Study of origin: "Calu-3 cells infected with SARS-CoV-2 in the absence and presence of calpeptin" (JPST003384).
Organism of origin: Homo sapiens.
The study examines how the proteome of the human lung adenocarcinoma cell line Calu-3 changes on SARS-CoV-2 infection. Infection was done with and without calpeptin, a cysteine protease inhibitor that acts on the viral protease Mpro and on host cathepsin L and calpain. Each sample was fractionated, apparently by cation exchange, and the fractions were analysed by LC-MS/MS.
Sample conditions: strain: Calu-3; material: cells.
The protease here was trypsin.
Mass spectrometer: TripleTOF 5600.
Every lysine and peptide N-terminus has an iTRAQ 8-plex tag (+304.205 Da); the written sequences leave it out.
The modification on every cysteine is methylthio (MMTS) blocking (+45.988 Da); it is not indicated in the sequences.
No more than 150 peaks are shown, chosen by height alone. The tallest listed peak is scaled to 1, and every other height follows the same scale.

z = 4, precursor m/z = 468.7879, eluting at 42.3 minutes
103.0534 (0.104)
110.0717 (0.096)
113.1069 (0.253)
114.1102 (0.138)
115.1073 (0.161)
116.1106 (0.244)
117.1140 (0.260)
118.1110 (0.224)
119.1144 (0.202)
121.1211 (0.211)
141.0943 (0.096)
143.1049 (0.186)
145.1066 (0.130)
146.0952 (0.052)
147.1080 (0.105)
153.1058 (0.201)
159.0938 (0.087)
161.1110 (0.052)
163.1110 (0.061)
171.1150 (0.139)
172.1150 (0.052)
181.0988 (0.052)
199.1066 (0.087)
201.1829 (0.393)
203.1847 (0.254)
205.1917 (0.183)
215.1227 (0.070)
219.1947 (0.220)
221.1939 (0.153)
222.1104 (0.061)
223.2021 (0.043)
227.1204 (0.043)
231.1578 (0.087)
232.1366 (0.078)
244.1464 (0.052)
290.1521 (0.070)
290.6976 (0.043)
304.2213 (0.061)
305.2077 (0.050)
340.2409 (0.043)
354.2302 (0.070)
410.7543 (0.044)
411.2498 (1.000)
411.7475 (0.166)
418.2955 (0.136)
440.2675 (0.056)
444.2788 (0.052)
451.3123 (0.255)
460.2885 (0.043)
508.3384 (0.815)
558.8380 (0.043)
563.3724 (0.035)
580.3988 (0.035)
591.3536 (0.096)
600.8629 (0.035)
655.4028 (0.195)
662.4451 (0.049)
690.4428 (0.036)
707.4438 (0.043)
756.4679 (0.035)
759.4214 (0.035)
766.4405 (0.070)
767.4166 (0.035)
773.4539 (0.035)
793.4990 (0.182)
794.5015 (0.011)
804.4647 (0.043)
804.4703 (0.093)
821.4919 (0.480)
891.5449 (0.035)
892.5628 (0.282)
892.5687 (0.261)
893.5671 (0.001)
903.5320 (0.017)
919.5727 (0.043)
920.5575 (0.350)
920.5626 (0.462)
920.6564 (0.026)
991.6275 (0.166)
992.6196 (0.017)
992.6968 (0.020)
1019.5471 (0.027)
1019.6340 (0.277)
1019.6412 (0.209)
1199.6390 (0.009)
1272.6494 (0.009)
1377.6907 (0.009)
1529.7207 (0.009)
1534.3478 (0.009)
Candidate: RFVNVVPTFGK (confidence 99%)
Mass error: -0.9 ppm
Share of listed intensity explained: 57%
Bond coverage: 9 of 10
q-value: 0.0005
Organism: Homo sapiens
Labelled peaks: reporter (113.1069), reporter (114.1102), reporter (115.1073), reporter (116.1106), reporter (117.1140), reporter (118.1110), reporter (119.1144), reporter (121.1211), internal PT-H2O (181.0988), internal PT (199.1066), b1 2+ (231.1578), b3 2+ (354.2302), b4 2+ (411.2498), b4 2+ isotope (411.7475), y1 (451.3123), y2 (508.3384), b7 2+ (558.8380), a2 (580.3988), b2-NH3 (591.3536), b8-NH3 2+ (600.8629), y3 (655.4028), b3 (707.4438), y4 (756.4679), a4 (793.4990), a4 isotope (794.5015), b4-NH3 (804.4647), b4 (821.4919), a5 (892.5628), a5 isotope (893.5671), b5-NH3 (903.5320), b5 (920.5626), a6 (991.6275), b6 (1019.6340)